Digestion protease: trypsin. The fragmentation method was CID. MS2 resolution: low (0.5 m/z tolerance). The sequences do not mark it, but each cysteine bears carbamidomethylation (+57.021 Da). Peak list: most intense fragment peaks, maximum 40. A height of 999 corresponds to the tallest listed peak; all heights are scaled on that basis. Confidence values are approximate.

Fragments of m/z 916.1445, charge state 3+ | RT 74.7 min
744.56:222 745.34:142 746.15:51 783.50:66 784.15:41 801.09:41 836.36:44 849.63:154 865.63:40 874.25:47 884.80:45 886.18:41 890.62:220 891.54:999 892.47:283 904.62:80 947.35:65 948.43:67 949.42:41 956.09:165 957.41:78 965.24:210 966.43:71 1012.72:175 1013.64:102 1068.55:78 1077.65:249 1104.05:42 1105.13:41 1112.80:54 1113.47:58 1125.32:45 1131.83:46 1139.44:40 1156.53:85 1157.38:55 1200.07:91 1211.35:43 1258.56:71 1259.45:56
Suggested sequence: SLFSSAENEPPVPLVGN[+0.9840]WRPPQPVK, 40%; or SLFSSAENEPPVPLVGNWRPPQ[+0.9840]PVK, 35%; or anything else, 25%
Peak assignments (first sequence): {"836.36": "b8", "849.63": "y23^3", "891.54": "y16^2", "948.43": "b9-17", "949.42": "b9-17 13C", "956.09": "y17^2", "965.24": "b9", "966.43": "b9 13C", "1077.65": "y19^2", "1156.53": "y21^2", "1200.07": "y22^2", "1258.56": "b12", "1259.45": "b12 13C"}